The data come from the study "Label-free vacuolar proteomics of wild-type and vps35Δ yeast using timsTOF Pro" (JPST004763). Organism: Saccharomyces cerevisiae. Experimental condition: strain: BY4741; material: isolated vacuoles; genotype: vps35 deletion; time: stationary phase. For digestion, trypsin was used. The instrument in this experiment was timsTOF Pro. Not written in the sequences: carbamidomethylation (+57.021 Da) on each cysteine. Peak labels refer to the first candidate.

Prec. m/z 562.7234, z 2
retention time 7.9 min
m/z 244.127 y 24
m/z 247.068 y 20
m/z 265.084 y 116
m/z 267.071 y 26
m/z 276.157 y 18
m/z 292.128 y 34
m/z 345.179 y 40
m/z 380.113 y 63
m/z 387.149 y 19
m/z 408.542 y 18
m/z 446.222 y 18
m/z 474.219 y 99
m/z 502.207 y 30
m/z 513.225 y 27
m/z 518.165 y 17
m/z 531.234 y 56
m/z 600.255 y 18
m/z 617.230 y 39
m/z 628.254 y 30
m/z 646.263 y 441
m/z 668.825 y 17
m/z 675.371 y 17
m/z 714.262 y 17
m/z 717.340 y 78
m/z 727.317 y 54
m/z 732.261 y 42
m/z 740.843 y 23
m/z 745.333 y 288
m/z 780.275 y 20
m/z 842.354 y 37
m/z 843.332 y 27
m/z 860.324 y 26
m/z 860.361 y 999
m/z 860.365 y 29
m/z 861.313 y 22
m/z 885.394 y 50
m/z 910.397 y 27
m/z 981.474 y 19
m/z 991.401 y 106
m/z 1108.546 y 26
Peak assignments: 244.127 b2, 265.084 y2, 345.179 b3, 380.113 y3, 387.149 int GDVD, 446.222 a4, 474.219 b4, 513.225 b5-H2O, 531.234 b5, 628.254 b6-H2O, 646.263 b6, 717.340 a7, 727.317 b7-H2O, 745.333 b7, 780.275 y7, 842.354 b8-H2O, 843.332 b8-NH3, 860.365 b8, 991.401 b9
Top candidate: KDTEGDVDMD (very high)
Modified residues: none
Formula: C43H69N11O22S
Monoisotopic mass: 1123.4339 Da
Precursor error: -1.5 ppm
Bonds covered: 8 of 9
Protein match: Heat shock protein homolog SSE1 (SSE1, P32589)
Residues: 684-693
Measured neutral mass: 1123.432 Da